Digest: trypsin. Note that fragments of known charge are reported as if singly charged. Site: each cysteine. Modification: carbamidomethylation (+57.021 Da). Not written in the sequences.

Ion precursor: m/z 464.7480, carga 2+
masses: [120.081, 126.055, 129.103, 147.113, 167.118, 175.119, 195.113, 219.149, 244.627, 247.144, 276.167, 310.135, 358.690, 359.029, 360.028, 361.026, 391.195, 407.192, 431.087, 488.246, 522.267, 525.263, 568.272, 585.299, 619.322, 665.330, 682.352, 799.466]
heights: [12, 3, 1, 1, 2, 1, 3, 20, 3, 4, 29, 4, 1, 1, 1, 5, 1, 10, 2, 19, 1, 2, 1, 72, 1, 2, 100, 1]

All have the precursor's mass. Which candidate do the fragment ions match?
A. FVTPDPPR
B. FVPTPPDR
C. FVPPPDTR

C, i.e. FVPPPDTR. The counts of b and y ions that match are 3 for A, 4 for B and 8 for C.

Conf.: very high, 99%
Annotation:
682.352 y6
585.299 y5
276.167 y2
219.149 a2
488.246 y4
120.081 F immonium
407.192 PPPD internal
247.144 b2
195.113 PP internal
244.627 y4(2+)
665.330 y6-NH3
167.118 PP-CO internal
175.119 y1
568.272 y5-NH3
391.195 y3